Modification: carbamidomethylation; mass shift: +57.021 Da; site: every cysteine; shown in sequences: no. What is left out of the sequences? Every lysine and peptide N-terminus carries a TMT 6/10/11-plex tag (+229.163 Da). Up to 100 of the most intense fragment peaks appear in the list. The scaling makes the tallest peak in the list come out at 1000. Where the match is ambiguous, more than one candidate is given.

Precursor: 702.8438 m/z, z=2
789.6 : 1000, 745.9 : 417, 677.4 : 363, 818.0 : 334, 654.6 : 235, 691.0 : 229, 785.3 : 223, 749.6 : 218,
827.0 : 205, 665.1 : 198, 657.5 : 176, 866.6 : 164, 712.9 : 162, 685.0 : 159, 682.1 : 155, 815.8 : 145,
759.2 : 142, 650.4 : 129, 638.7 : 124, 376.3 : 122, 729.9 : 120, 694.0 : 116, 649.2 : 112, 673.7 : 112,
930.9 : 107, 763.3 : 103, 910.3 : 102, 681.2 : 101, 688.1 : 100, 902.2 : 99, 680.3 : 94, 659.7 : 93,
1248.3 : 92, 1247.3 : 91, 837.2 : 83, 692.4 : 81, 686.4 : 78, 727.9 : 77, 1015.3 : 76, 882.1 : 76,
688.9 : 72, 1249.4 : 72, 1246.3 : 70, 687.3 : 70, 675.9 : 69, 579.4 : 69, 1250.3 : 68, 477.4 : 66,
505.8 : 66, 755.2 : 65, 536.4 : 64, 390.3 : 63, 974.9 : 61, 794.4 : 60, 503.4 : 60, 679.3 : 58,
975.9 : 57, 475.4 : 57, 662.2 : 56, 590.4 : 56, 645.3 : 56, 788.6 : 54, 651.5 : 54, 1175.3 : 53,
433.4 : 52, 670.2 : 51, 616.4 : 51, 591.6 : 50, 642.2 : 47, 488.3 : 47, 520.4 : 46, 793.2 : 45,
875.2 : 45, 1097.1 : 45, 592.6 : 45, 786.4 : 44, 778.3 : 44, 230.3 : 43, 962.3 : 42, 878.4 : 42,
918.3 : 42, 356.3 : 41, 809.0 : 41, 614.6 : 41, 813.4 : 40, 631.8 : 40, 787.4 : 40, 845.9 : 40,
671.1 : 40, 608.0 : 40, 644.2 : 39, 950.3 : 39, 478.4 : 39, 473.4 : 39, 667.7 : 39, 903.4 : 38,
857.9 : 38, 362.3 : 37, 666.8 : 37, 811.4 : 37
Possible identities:
1. CIFLFCCR, 90%
Calculated mass: 1403.6715 Da
Precursor error: +1.1 ppm
Share of listed intensity explained: 9%
Cleavages seen: 5 of 7
Organism: Homo sapiens
Residues the ladder does not order: C6-R8
Interpreted peaks: 362.3: a1 | 390.3: b1 | 475.4: a2 | 503.4: b2 | 642.2: y4 | 650.4: b3 | 651.5: b3 isotope | 694.0: precursor-H2O++ | 763.3: b4 | 902.2: y6 | 910.3: b5

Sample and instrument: Sample source (organism): Homo sapiens. Sample conditions: run type: fraction series; material: hiPSC-derived pancreatic endocrine cells and adult pancreatic islets (mixed in TMT pool); extract: basic pH reversed-phase peptide fraction. Proteolysis: trypsin. Fragment spectra were generated by CID and measured on Orbitrap Fusion. Fragments were measured at unit resolution, so match them within 0.5 m/z.